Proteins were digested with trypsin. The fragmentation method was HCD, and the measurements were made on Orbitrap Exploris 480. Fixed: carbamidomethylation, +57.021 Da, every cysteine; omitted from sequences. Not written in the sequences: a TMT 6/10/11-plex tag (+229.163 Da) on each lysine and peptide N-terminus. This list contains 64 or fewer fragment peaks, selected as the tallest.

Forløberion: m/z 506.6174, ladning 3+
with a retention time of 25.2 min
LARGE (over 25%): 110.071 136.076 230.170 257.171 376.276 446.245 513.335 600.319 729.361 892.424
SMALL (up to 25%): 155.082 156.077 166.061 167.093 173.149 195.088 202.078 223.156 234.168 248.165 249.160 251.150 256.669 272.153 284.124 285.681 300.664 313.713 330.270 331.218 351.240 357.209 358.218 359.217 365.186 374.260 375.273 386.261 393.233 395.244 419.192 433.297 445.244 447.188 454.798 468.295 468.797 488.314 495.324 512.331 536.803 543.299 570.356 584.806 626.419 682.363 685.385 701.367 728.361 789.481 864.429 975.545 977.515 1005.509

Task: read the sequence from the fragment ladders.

With m/z 506.6174 and charge 3+, the precursor has a neutral mass of 1516.830 Da.

In the y series, reading runs from the C-terminus and begins at water plus a proton (19.018):
y1 376.276: +357.258 = K(+229.16)
y2 513.335: +137.059 = H
y3 626.419: +113.084 = L/I
y4 789.481: +163.062 = Y
y? 975.545: +186.064 = perhaps W, or A + D, or E + G (order unknown)
From the last y ion up to MH+: 542.29 = an unassigned stretch

Start at 1.007 (a proton) and follow the b series from the N-terminus:
b1 331.218: +330.211 = T with the terminal +229.16
b2 446.245: +115.027 = D
b3 543.299: +97.054 = P
b4 600.319: +57.020 = G
b5 729.361: +129.042 = E
b6 892.424: +163.063 = Y
b7 1005.509: +113.085 = L/I
Taking water and the last b ion from MH+ leaves 494.32 = perhaps H + K(+229.16) (order unknown)

Assigned peptide TDPGEYLHK, theoretical mass 1516.829 Da. The masses do not tell L from I, so that choice is not read from the ladders.

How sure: 0.99
Peaks accounted for:
110.071,imm(H)
136.076,imm(Y)
155.082,int PG
223.156,int LH-CO
230.170,whole tag
251.150,int LH
257.171,y(2)²⁺
284.124,int PGE
313.713,y(3)²⁺
331.218,b(1)
376.276,y(1)
395.244,y(4)²⁺
446.245,b(2)
447.188,int PGEY
495.324,y(2)-H2O
513.335,y(2)
536.803,y(7)²⁺
543.299,b(3)
600.319,b(4)
626.419,y(3)
701.367,a(5)
729.361,b(5)
789.481,y(4)
864.429,a(6)
892.424,b(6)
975.545,y(6)
977.515,a(7)
1005.509,b(7)